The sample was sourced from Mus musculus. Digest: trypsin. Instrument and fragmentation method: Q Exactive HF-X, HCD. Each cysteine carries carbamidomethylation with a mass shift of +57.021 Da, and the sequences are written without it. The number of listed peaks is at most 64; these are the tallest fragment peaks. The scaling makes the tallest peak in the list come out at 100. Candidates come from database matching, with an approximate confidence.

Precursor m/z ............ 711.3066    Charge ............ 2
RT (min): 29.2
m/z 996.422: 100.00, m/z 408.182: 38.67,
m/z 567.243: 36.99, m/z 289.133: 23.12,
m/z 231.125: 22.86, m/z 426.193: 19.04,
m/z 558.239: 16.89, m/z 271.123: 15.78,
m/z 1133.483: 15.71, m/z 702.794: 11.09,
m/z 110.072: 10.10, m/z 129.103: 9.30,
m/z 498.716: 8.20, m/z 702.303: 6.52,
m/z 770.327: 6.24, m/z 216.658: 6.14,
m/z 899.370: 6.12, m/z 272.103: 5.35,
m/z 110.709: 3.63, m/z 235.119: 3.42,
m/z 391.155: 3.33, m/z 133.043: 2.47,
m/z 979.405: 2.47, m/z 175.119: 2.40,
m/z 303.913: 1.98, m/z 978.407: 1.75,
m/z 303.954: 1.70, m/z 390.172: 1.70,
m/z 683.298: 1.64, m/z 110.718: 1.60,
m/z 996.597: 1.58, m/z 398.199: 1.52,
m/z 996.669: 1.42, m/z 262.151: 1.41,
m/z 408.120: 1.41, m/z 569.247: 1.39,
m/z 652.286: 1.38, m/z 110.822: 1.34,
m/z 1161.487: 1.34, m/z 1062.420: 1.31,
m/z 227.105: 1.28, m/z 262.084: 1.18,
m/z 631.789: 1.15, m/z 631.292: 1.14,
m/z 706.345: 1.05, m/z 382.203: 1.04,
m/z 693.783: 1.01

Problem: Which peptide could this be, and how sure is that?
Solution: CKHPESNFCSR
Match probability: 99%

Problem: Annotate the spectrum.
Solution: {"175.12": "y1", "262.15": "y2", "569.25": "y4", "683.30": "y5", "770.33": "y6", "899.37": "y7", "996.42": "y8", "498.72": "y8(2+)", "1133.48": "y9", "567.24": "y9(2+)", "631.29": "y10(2+)", "289.13": "b2", "426.19": "b3", "652.29": "b5", "978.41": "y8-18", "979.41": "y8-17", "558.24": "y9-18(2+)", "271.12": "b2-18", "272.10": "b2-17", "408.18": "b3-18", "133.04": "a1", "398.20": "a3", "702.30": "parent-18(2+)", "702.79": "parent-17(2+)", "227.11": "int. PE", "235.12": "int. HP", "110.07": "H immonium", "631.79": "y10(2+) 13C"}

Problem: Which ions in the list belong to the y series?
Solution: y1, y2, y4, y5, y6, y7, y8, y9 and y10.

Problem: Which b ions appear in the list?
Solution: b2, b3 and b5.

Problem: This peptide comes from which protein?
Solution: Alcohol dehydrogenase 1 (Adh1, P00329), residues 104 to 114.